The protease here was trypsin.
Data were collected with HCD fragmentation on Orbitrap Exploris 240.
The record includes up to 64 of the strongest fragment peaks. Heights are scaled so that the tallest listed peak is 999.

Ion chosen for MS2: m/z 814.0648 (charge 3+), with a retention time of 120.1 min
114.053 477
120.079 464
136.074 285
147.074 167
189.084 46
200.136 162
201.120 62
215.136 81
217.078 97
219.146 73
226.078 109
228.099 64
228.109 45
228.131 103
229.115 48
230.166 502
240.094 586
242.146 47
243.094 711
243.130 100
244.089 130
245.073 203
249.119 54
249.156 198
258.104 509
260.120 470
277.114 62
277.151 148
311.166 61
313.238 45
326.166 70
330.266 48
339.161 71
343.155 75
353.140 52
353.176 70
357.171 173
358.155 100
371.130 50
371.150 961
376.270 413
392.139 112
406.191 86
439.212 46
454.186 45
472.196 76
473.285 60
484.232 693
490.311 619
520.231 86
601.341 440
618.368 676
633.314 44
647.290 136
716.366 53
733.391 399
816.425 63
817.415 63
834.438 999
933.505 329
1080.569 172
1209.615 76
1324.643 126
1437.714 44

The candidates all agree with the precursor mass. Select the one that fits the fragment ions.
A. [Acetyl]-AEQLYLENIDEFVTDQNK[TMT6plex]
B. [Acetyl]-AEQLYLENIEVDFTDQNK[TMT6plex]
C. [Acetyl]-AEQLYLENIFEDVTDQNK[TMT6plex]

Candidate A. How many b and y ions match? 14 for A, 11 for B and 12 for C.

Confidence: near certain
Annotated peaks: [(376.270, "y1"), (490.311, "y2"), (618.368, "y3"), (733.391, "y4"), (834.438, "y5"), (933.505, "y6"), (1080.569, "y7"), (1209.615, "y8"), (1324.643, "y9"), (1437.714, "y10"), (114.053, "b1"), (243.094, "b2"), (371.150, "b3"), (484.232, "b4"), (647.290, "b5"), (473.285, "y2-NH3"), (601.341, "y3-NH3"), (716.366, "y4-NH3"), (816.425, "y5-H2O"), (817.415, "y5-NH3"), (353.140, "b3-H2O"), (343.155, "a3"), (189.084, "int. TD-CO"), (200.136, "int. NI-CO"), (201.120, "int. VT"), (215.136, "int. LE-CO"), (217.078, "int. TD"), (226.078, "int. EN-H2O"), (228.131, "int. NI"), (229.115, "int. ID"), (240.094, "int. EQ-H2O"), (242.146, "int. QL"), (243.130, "int. LE"), (244.089, "int. EN"), (245.073, "int. DE"), (249.119, "int. EF-CO"), (249.156, "int. LY-CO"), (258.104, "int. EQ"), (277.114, "int. EF"), (277.151, "int. LY"), (339.161, "int. LEN-H2O"), (357.171, "int. LEN"), (358.155, "int. IDE"), (392.139, "int. DEF"), (406.191, "int. YLE"), (472.196, "int. ENID"), (520.231, "int. YLEN"), (120.079, "F immonium"), (136.074, "Y immonium"), (230.166, "cleaved tag")]